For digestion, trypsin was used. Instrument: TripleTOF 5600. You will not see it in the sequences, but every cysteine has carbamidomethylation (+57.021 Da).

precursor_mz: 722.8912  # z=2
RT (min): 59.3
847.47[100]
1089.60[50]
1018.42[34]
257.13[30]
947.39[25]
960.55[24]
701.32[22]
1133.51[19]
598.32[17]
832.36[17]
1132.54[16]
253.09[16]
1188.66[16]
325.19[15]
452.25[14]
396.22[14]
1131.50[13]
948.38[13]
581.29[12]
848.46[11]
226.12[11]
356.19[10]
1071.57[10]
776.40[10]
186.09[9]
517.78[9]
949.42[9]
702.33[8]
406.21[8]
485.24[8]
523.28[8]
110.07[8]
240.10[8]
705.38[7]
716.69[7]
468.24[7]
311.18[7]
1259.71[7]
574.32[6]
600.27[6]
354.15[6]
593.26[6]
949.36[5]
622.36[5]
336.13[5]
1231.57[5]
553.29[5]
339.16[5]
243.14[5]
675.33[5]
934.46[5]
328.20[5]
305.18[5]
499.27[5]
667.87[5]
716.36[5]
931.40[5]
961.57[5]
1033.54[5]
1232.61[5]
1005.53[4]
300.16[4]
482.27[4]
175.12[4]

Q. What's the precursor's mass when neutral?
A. 1443.768 Da, where the mass equals 2 times (m/z − 1.00728).

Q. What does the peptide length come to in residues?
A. 14 residues.

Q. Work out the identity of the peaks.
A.
* 305.18 = y3 +TGK
* 452.25 = y4 +F
* 523.28 = y5 +A
* 622.36 = y6 +V
* 847.47 = y8 +PQ
* 960.55 = y9 +L
* 1089.60 = y10 +E
* 1188.66 = y11 +V
* 1259.71 = y12 +A
* 186.09 = b2 +AN
* 257.13 = b3 +A
* 356.19 = b4 +V
* 485.24 = b5 +E
* 598.32 = b6 +L
* 1071.57 = y10-H2O
* 240.10 = b3-NH3
* 339.16 = b4-NH3
* 581.29 = b6-NH3
* 328.20 = a4
* 325.19 = int PQV

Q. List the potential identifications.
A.
#1 ANAVELPQVAFTGK: 99%